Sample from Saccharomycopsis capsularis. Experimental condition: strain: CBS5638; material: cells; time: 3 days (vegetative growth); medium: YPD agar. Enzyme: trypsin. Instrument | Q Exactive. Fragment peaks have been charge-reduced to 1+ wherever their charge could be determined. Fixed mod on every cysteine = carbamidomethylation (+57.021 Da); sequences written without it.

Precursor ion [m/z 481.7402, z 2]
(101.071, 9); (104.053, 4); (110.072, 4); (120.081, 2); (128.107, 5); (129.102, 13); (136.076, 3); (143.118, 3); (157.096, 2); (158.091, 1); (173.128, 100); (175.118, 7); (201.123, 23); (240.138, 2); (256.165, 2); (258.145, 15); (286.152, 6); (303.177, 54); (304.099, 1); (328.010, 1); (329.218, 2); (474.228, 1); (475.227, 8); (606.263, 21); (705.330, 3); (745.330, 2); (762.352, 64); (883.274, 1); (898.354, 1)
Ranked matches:
1. TVGVMGDQR (confidence 99%)
Modified residues: none | Elemental formula: C38H67N13O14S | Calculated mass: 961.4651 Da | Mass error: +0.8 ppm | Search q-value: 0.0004 | Protein: GMP synthase [glutamine-hydrolyzing] (DASC09_029500, A0AAV5QM50) | Position in protein: 457-465
Peak labels:
Imm-Q 101.071
Imm-M 104.053
internal-VG-CO 129.102
internal-VG 157.096
y1-NH3 158.091
a2 173.128
y1 175.118
b2 201.123
b3-H2O 240.138
internal-VGV 256.165
b3 258.145
y2-NH3 286.152
y2 303.177
y4 475.227
y5 606.263
y6 705.330
y7-NH3 745.330
y7 762.352